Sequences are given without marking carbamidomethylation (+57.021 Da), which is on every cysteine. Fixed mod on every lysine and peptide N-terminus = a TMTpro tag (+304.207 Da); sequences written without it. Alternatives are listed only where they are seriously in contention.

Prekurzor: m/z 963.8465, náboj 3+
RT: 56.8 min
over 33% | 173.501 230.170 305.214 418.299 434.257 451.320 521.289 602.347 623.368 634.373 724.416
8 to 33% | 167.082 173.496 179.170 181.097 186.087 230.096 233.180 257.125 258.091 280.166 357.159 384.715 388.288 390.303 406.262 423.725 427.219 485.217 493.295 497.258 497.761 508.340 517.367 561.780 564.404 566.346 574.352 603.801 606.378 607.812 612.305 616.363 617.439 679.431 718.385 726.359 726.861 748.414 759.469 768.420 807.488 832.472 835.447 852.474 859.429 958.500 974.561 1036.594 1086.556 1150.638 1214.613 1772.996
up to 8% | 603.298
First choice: EPAPCVQQPTVEVNALQTGDK (0.99)
Molecular formula: C112[13C]14H207N29[15N]4O41S
Share of listed intensity explained: 51%
Cleavages seen: 13 of 20
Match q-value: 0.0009
From protein: Breast carcinoma-amplified sequence 1 homolog (Bcas1, Q3ZB98)
Protein positions: 526-546
Protein's organism: Rattus norvegicus
Observed mass: 2888.518 Da
Residues the ladder does not order: P2-A3, P4-C5, P9-V13, A15-L16
Interpreted peaks:
internal NA 186.09
internal PC-CO 230.10
internal QQ 257.13
internal PC 258.09
tag ion 305.21
internal PCV 357.16
a1 406.26
internal PTVE 427.22
b1 434.26
y1 451.32
internal PCVQ 485.22
y2 566.35
a3 574.35
b3 602.35
y3 623.37
y4 724.42
y5-NH3 835.45
y5 852.47
b5 859.43
b6 958.50
y7 1036.59
b7 1086.56
y8 1150.64
b8 1214.61

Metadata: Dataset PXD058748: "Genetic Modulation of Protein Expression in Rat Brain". Species sampled: Rattus norvegicus. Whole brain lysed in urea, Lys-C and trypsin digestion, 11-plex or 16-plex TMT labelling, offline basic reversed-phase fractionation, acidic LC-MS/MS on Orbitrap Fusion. Sample conditions: material: whole brain. Enzymatic digestion was performed using trypsin. Note that the data were acquired on Orbitrap Fusion with HCD fragmentation.